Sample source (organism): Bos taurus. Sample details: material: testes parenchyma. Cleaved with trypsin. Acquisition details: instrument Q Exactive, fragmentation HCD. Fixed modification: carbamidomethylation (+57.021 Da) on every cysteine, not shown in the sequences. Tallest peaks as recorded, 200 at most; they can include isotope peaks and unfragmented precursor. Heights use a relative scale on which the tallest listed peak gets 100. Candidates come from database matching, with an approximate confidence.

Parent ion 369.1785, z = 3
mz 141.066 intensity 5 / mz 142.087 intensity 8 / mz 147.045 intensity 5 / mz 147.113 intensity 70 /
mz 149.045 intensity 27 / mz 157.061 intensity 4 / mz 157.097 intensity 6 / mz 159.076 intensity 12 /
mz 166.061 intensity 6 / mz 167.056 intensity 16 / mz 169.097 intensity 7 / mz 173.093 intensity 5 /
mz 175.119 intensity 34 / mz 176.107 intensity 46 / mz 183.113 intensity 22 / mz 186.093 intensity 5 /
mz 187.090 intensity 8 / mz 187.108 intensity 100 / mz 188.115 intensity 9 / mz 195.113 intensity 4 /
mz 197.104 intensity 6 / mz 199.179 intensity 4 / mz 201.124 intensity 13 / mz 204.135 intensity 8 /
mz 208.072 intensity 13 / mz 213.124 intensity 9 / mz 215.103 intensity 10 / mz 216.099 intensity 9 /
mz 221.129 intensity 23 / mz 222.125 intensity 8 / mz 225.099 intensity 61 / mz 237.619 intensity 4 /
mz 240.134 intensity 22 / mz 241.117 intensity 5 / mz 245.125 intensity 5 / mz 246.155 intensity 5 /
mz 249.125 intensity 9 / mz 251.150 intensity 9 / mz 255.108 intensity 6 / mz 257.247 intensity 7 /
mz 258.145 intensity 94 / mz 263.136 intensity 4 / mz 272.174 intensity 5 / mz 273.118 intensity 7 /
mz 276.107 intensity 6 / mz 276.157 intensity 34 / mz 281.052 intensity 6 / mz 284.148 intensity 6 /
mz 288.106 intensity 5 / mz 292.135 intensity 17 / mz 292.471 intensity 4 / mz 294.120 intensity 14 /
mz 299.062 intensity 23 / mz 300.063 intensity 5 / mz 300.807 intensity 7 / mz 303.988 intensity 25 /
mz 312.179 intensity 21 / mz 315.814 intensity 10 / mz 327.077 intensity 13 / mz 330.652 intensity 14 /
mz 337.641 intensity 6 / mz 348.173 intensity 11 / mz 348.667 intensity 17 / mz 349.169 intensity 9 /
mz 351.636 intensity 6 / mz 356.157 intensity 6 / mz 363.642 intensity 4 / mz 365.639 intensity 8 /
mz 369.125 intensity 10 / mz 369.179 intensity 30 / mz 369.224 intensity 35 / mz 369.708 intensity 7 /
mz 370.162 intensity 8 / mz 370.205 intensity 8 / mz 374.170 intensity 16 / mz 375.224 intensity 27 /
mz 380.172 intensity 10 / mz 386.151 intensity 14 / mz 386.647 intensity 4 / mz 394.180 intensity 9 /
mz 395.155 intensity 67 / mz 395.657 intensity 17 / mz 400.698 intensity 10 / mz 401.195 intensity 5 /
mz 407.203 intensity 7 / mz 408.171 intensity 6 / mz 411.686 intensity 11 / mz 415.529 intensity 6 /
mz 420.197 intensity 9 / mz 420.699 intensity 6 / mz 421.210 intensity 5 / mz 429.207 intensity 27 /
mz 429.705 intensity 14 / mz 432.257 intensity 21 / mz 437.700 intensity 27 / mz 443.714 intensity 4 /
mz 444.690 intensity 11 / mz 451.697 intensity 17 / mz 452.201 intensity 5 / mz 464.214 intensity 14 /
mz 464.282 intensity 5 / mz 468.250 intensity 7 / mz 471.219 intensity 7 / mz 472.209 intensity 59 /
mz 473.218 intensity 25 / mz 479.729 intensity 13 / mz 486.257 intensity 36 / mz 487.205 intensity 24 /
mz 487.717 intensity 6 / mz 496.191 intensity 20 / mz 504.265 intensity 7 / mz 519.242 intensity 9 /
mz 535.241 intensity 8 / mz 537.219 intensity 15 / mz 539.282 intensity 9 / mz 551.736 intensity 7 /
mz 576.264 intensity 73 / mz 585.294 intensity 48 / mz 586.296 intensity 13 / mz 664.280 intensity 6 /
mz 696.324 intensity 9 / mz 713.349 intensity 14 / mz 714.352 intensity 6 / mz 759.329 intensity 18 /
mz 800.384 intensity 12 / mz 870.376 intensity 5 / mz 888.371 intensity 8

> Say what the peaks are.
y1 at 175.119, y2 at 312.179, y3 at 472.209, y4 at 585.294, y5 at 713.349, y6 at 800.384, y6 2+ at 400.698, y7 2+ at 429.207, y8 2+ at 479.729, b2 at 249.125, y5-NH3 at 696.324, y5-NH3 2+ at 348.667, y7-H2O 2+ at 420.197, y8-NH3 2+ at 471.219, a2 at 221.129, parent 3+ at 369.179, y5-NH3 2+ M+1 at 349.169, y7-H2O 2+ M+1 at 420.699, y7 2+ M+1 at 429.705, y4 M+1 at 586.296, y5 M+1 at 714.352

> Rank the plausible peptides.
1) FTGSQICHR [0.99]